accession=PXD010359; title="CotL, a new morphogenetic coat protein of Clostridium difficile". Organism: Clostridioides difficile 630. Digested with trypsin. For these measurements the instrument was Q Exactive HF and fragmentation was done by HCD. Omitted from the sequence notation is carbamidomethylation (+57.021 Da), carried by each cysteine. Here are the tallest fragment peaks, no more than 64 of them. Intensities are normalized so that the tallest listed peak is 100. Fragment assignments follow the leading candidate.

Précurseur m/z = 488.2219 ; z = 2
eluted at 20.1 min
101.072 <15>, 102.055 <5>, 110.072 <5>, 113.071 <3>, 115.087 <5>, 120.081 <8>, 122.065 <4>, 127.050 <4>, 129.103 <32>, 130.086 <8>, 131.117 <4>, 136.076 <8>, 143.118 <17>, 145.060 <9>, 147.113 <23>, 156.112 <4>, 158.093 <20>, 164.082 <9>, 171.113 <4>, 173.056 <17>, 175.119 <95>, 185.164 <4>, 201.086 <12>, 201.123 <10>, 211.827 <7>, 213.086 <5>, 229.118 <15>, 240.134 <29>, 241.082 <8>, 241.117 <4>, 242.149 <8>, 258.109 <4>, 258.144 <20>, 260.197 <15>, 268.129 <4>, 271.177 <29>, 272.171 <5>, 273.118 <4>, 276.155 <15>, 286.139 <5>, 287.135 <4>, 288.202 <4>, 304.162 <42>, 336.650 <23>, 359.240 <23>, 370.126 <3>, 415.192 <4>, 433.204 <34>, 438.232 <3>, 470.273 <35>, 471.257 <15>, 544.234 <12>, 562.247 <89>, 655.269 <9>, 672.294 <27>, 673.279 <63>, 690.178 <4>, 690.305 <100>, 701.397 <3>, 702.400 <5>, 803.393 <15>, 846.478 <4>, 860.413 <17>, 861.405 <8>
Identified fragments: 175.119 is y1 +R; 304.162 is y2 +E; 433.204 is y3 +E; 562.247 is y4 +E; 690.305 is y5 +Q; 803.393 is y6 +L; 860.413 is y7 +G; 173.056 is b2 +N[+0.9840]G; 286.139 is b3 +L; 672.294 is b6 +QEE; 158.093 is y1-NH3; 287.135 is y2-NH3; 415.192 is y3-H2O; 544.234 is y4-H2O; 273.118 is y4-NH3²⁺; 673.279 is y5-NH3; 336.650 is y5-H2O²⁺; 268.129 is b3-H2O; 145.060 is a2; 258.144 is a3; 143.118 is internal GL-CO; 171.113 is internal GL; 242.149 is internal LQ; 258.109 is internal QE; 101.072 is imm. Q; 102.055 is imm. E
Top candidate: N[+0.9840]GLQEEER
Probability: 0.98
Modified residues: deamidation on N1 | Molecular formula: C38H62N12O18 | Calculated mass: 974.4305 Da | Explained intensity: 63% | Cleavages seen: 7 of 7 | Protein: DUF3298 domain-containing protein (CD630_35800, Q181I4) | Protein positions: 69-76